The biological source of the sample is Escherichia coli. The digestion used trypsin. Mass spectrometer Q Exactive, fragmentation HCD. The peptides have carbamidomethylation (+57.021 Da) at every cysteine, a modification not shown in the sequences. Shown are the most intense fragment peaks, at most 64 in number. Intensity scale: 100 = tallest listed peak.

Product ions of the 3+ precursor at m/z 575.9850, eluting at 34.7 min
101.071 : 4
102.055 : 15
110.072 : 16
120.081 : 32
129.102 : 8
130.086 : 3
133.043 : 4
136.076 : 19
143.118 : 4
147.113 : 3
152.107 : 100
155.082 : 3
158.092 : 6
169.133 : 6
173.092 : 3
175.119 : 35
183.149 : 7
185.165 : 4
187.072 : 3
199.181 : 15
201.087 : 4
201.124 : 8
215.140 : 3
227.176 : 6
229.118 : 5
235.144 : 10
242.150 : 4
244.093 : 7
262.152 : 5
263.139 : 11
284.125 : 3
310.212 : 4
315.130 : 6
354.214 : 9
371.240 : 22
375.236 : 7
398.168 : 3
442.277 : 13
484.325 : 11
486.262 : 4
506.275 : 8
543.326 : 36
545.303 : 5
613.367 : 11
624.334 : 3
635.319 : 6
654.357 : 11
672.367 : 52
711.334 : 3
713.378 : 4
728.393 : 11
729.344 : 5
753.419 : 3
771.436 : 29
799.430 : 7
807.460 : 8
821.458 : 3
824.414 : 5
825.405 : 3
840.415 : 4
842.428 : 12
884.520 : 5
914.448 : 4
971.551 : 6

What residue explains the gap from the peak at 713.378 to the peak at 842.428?
The distance between the peaks is 129.050, which fits the residue mass of glutamate (E), 129.043.

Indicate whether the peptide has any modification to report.
Reportable modification: yes; crotonylation on K14.

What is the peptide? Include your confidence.
LIDQATAEIVETAK(cr)R
ID confidence: 0.99
Also possible: none

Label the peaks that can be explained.
175.119 (y_1 +R), 371.240 (y_2 +K(cr)), 442.277 (y_3 +A), 543.326 (y_4 +T), 672.367 (y_5 +E), 771.436 (y_6 +V), 884.520 (y_7 +I), 227.176 (b_2 +LI), 713.378 (b_7), 842.428 (b_8 +E), 158.092 (y_1-NH3), 354.214 (y_2-NH3), 654.357 (y_5-H2O), 753.419 (y_6-H2O), 624.334 (b_6-H2O), 824.414 (b_8-H2O), 825.405 (b_8-NH3), 199.181 (a_2), 315.130 (int. DQA), 101.071 (Q immonium), 102.055 (E immonium)

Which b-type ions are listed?
b2, b7 and b8.